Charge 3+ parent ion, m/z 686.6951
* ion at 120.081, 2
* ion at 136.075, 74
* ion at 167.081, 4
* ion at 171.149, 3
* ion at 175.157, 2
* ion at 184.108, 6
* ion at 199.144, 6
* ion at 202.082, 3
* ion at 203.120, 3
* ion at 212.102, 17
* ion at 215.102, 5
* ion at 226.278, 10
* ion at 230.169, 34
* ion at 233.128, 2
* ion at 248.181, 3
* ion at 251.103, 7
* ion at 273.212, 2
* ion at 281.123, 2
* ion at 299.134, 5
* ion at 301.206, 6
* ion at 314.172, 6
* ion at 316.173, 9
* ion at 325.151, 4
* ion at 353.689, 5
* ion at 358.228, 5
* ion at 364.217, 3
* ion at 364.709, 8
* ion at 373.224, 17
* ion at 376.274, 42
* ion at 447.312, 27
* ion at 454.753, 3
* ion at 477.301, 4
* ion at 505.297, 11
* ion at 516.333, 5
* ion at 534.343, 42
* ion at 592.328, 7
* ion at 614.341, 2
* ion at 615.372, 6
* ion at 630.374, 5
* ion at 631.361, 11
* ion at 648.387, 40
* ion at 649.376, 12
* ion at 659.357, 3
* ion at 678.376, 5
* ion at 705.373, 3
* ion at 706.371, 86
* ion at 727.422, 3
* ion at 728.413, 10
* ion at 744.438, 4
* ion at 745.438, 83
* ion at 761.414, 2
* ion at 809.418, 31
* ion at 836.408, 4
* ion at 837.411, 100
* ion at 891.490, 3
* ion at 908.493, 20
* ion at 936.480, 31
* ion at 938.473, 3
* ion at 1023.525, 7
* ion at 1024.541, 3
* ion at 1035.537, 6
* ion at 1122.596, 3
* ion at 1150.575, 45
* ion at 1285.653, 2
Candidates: {"(tmt)-AGFSGGMVVDYPNSAK(tmt)": "confident"}
PTMs: a TMT 6/10/11-plex tag on the N-terminus and a TMT 6/10/11-plex tag on K16
Formula: C86[13C]8H146N20[15N]2O27S
Theoretical neutral mass: 2057.0658 Da
Precursor error: -1.1 ppm
Share of listed intensity explained: 89%
Bonds covered: 15 of 15
Species: Homo sapiens
Fragment assignments: 120.081: Imm-F, 136.075: Imm-Y, 171.149: int. VV-28, 184.108: int. PN-28, 199.144: int. VV, 202.082: int. NS, 212.102: int. PN, 215.102: int. VD, 230.169: intact tag, 273.212: a1, 281.123: int. PNS-18, 299.134: int. PNS, 301.206: b1, 314.172: int. VVD, 358.228: b2, 364.217: y5-18^2, 364.709: y5-17^2, 373.224: y5^2, 376.274: y1, 447.312: y2, 454.753: y6^2, 477.301: a3, 505.297: b3, 516.333: y3-18, 534.343: y3, 592.328: b4, 630.374: y4-18, 631.361: y4-17, 648.387: y4, 678.376: a6, 705.373: y11^2, 706.371: b6, 727.422: y5-18, 728.413: y5-17, 745.438: y5, 809.418: a7, 837.411: b7, 908.493: y6, 936.480: b8, 1023.525: y7, 1122.596: y8, 1150.575: b10

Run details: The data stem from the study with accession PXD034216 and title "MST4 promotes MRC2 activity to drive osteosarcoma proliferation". Sample: Homo sapiens. Sample conditions: strain: SaOS-2; material: osteosarcoma cells; tmt mix: MST4 overexpression and empty vector control, three replicates each. Digestion was done with trypsin. Measured on Orbitrap Fusion (HCD).